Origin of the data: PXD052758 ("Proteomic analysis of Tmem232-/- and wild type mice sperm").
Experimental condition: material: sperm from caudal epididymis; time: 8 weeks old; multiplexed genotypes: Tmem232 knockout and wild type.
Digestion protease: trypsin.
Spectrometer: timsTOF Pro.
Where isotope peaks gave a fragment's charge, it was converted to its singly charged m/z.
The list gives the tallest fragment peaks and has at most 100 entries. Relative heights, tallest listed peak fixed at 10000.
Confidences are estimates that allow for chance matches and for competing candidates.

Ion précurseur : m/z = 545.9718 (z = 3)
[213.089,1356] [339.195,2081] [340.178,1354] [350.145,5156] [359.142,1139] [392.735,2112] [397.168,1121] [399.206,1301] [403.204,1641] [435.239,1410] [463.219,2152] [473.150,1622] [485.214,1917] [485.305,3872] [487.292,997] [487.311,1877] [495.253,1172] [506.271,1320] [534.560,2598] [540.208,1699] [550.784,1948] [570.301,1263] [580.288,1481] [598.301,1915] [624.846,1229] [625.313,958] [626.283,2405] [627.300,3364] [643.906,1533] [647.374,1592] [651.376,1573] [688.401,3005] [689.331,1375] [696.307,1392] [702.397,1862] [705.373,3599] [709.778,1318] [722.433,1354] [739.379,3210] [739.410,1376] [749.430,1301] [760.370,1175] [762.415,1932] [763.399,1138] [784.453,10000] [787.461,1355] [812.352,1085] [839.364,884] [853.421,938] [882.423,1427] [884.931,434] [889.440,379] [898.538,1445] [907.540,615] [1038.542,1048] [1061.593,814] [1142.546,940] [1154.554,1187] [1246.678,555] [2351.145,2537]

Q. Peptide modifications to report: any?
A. No reportable modification.

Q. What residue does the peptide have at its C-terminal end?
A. Lysine, written K.

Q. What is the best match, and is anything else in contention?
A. LLYPDHIPTTPLQK - confident

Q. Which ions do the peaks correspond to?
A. internal PDH at 350.145, y7^2 at 392.735, y4 at 485.305, b4 at 487.292, b11^2 at 624.846, y12^2 at 705.373, b6 at 739.379, y7 at 784.453, y11 at 1246.678

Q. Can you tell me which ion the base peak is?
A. m/z 784.453 represents y7, namely the last 7 residues (PTTPLQK), charge 1+.